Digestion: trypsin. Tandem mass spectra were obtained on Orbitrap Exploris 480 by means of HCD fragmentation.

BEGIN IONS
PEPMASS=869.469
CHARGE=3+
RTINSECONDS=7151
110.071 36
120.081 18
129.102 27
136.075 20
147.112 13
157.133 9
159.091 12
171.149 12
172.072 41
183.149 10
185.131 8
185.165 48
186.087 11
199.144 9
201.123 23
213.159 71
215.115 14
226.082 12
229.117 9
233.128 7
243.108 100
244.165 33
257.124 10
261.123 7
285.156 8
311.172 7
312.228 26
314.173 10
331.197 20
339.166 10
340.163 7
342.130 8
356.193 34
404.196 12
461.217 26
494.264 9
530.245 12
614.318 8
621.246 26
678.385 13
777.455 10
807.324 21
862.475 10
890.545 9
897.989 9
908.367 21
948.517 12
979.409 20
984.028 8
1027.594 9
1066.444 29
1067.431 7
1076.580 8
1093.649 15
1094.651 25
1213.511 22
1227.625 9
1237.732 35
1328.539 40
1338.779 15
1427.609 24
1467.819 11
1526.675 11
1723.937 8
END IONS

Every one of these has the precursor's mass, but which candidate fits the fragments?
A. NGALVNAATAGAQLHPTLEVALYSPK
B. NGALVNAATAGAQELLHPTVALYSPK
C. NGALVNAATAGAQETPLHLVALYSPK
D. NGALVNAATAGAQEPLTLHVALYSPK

Choice C (NGALVNAATAGAQETPLHLVALYSPK).

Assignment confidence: 99%
Annotation: b3 = 243.108; b2 = 172.072; imm H = 110.071; y11 = 1237.732; b4 = 356.193; y2 = 244.165; y1-H2O = 129.102; y3 = 331.197; imm Y = 136.075; y12 = 1338.779; a3 = 215.115; y1 = 147.112; y6 = 678.385; y18(2+) = 948.517; b3-NH3 = 226.082; y13 = 1467.819; internal NA = 186.087; internal NAA = 257.124; y3-NH3 = 314.173; y16(2+) = 862.475; y7 = 777.455; b4-NH3 = 339.166; y8 = 890.545; y9 = 1027.594; y17(2+) = 897.989; y4 = 494.264; y19(2+) = 984.028; internal VNA = 285.156; y16 = 1723.937; y21(2+) = 1076.580
Another precursor seems to contribute: LVVVDFSATWC[Carbamidomethyl]GPC[Carbamidomethyl]K (2+, m/z 869.92): b2 = 213.159; b3 = 312.228; y3 = 404.196; y4 = 461.217; y5 = 621.246; y6 = 807.324; y8 = 979.409; y9 = 1066.444; y10 = 1213.511; y11 = 1328.539; y12 = 1427.609; y13 = 1526.675